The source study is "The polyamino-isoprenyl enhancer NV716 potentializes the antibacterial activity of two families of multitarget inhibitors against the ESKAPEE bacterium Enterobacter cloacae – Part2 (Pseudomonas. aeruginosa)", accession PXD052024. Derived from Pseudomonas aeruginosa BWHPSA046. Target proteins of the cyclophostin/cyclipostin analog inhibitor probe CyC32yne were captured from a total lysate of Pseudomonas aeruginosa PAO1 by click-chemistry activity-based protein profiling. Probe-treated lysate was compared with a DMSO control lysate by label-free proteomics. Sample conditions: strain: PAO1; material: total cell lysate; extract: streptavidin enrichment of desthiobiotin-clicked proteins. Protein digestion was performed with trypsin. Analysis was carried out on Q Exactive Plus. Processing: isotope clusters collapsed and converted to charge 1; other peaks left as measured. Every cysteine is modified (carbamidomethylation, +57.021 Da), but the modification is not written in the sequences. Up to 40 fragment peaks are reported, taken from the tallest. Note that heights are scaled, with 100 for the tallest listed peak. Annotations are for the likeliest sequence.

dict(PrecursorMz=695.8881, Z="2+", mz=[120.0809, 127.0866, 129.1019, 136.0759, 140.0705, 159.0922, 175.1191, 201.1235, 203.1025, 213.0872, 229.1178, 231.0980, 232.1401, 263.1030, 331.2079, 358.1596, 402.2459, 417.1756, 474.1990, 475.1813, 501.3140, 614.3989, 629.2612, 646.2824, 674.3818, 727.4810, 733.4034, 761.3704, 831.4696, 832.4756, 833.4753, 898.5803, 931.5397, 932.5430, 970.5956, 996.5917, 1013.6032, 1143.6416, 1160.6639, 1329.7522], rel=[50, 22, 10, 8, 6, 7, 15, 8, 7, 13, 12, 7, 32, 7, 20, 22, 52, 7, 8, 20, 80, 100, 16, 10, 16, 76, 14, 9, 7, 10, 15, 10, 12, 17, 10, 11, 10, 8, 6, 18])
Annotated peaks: 175.1191 (y1), 232.1401 (y2), 331.2079 (y3), 402.2459 (y4), 501.3140 (y5), 614.3989 (y6), 727.4810 (y7), 898.5803 (y8), 1013.6032 (y9), 1160.6639 (y10), 231.0980 (b2), 996.5917 (y9-NH3), 1143.6416 (y10-NH3), 213.0872 (b2-H2O), 475.1813 (b4-H2O), 646.2824 (b5-H2O), 203.1025 (a2), 263.1030 (FD internal), 120.0809 (imm. F)
Candidate: ETFDK[Carbamyl]LIVAVGR
Conf.: probable
Could also be: none in contention
Chemical formula: C62H103N17O19
Cleavages seen: 10 of 11
From protein: Dihydrolipoyl dehydrogenase (lpdG, Q9I3D1)
Protein's organism: Pseudomonas aeruginosa
Neutral mass: 1389.762 Da
Order not fixed by the main ion series: E1-T2